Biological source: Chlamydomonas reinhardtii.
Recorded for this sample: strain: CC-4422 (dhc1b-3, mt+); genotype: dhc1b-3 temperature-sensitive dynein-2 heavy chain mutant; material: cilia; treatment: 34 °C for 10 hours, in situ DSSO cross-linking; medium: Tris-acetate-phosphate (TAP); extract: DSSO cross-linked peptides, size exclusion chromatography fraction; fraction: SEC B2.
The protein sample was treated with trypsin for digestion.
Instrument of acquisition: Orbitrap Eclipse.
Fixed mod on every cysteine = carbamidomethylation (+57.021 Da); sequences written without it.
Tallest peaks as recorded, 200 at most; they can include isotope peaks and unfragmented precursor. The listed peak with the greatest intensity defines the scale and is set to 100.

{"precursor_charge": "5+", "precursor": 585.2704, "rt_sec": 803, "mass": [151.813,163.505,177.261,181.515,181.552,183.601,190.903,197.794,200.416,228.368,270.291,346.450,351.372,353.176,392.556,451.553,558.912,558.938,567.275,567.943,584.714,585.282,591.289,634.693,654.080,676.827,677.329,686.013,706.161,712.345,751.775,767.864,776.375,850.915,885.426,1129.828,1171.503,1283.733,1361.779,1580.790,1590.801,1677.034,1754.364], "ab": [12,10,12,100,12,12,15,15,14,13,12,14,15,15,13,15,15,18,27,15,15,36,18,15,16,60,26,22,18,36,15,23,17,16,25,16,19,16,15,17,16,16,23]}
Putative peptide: ANGEM(ox)M(ox)TTTALAFQAPDEHHKPEHAR [60%]
Neutral mass: 2921.316 Da
Assigned peaks: y_3-NH3^2 at 183.601; y_11^3 at 451.553; y_11^2 at 676.827; y_11^2 iso1 at 677.329; y_12^2 at 712.345; y_13-NH3^2 at 767.864; y_13^2 at 776.375; y_15^2 at 885.426